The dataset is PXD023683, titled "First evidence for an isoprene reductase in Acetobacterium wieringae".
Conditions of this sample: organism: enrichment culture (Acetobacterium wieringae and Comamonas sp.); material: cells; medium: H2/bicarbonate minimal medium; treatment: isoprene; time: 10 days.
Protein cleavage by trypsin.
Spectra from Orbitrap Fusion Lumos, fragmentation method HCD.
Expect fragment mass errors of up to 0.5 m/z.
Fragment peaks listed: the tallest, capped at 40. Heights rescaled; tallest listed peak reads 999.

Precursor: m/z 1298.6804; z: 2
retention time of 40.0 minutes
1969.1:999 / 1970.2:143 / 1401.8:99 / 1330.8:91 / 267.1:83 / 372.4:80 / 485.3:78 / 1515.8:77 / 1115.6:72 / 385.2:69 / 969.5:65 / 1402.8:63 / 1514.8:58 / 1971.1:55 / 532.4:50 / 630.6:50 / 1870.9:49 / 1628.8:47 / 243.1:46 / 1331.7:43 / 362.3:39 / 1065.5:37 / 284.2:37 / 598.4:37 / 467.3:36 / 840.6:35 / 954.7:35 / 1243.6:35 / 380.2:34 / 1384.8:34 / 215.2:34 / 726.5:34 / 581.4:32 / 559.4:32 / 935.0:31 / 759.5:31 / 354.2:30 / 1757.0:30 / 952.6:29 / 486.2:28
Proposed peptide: ELEILQNELLASQNELEANQAVK [high, 99%]
Formula: C111H186N30O41; Calculated monoisotopic mass: 2595.3392 Da; Explained intensity: 43%; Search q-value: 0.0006; Neutral mass: 2595.346 Da
Fragment annotation:
1969.1:999 [?] / 1970.2:143 [?] / 1401.8:99 [y13] / 1330.8:91 [y12] / 267.1:83 [?] / 372.4:80 [b3] / 485.3:78 [b4] / 1515.8:77 [?] / 1115.6:72 [y10] / 385.2:69 [?] / 969.5:65 [b8] / 1402.8:63 [y13 iso1] / 1514.8:58 [y14] / 1971.1:55 [?] / 532.4:50 [?] / 630.6:50 [y6] / 1870.9:49 [y17] / 1628.8:47 [?] / 243.1:46 [b2] / 1331.7:43 [y12 iso1] / 362.3:39 [?] / 1065.5:37 [b9-17] / 284.2:37 [?] / 598.4:37 [b5] / 467.3:36 [b4-18] / 840.6:35 [b7] / 954.7:35 [?] / 1243.6:35 [y11] / 380.2:34 [?] / 1384.8:34 [y13-17] / 215.2:34 [a2] / 726.5:34 [b6] / 581.4:32 [b5-17] / 559.4:32 [y5] / 935.0:31 [?] / 759.5:31 [y7] / 354.2:30 [b3-18] / 1757.0:30 [y16] / 952.6:29 [b8-17] / 486.2:28 [b4 iso1]